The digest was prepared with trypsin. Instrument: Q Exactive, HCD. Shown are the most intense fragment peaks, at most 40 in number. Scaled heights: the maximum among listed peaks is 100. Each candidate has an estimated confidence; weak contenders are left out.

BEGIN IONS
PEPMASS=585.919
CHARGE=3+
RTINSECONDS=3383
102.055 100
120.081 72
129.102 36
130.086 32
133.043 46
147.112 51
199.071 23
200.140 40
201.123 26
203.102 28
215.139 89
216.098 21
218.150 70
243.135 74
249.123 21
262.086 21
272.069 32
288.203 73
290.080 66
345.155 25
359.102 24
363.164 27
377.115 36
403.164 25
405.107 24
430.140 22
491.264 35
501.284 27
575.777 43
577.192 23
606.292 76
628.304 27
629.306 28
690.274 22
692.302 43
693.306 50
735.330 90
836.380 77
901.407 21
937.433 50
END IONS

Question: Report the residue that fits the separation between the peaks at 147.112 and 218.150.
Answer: Observed 71.038, residue mass 71.037, matched to alanine (A).

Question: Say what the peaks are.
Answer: [(102.055, "imm(E)"), (735.330, "y6"), (215.139, "a2"), (836.380, "y7"), (606.292, "y5"), (243.135, "b2"), (218.150, "y2"), (290.080, "int(EC(cam))"), (147.112, "y1"), (937.433, "y8"), (133.043, "imm(C(cam))"), (200.140, "y2-18"), (129.102, "y1-18"), (377.115, "int(C(cam)ES)"), (491.264, "y4"), (130.086, "y1-17"), (272.069, "int(EC(cam)-18)"), (203.102, "int(TT)"), (201.123, "y2-17"), (403.164, "b3"), (359.102, "int(C(cam)ES-18)"), (405.107, "int(EDC(cam))"), (690.274, "b6"), (262.086, "int(EC(cam)-28)")]

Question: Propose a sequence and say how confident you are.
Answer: {"IEC(cam)ESAETTEDC(cam)IAK": "high, 99%"}

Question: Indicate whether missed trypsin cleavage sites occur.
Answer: Zero missed sites.

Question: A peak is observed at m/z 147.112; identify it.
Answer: The signal at m/z 147.112 is annotated y1: the last residue (K), charge 1+.

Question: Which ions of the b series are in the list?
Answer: b2, b3 and b6.

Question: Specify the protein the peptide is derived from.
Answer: Serotransferrin (TF, F7DHR8), residues 385 to 399 (other genes whose proteins hold it: 1).